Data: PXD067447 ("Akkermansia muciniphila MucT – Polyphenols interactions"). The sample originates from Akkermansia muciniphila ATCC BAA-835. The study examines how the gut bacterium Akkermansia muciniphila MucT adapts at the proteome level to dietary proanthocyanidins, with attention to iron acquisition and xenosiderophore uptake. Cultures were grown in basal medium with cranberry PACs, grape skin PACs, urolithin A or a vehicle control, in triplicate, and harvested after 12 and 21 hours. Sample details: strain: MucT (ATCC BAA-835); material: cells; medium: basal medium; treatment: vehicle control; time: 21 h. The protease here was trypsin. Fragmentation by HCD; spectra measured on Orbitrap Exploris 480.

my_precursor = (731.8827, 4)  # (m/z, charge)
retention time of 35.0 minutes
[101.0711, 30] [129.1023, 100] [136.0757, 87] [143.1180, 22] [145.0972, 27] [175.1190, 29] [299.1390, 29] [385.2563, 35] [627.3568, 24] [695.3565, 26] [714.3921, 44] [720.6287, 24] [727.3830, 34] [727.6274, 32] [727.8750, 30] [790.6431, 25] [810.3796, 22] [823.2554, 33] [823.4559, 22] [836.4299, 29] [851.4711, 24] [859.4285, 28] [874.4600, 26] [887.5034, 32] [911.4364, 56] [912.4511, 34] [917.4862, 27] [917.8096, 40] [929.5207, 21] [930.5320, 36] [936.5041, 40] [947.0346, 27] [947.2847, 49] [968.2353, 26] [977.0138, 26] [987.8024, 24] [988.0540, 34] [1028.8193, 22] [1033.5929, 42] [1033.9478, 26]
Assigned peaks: y1 +R at 175.12, y5 at 695.36, y6 +D at 810.38, y7 +T at 911.44, y17++ at 977.01, b7 at 859.43, b24+++ at 917.49, prec-H2O++++ at 727.38, prec-NH3++++ at 727.63, Imm-Q at 101.07, prec-NH3++++ M+1 at 727.88
Hits:
1. KMEEVEIIGIKDTQKTAVTDIEMFR 0.90
Elemental formula: C127H214N32O42S2; Calculated mass: 2923.5035 Da; From protein: Elongation factor Tu (tuf, B2UQY9); Protein positions: 239-263; Species: Akkermansia muciniphila; Precursor neutral mass: 2923.502 Da; Order not fixed by the main ion series: K1-I7, G9-V18, I21-F24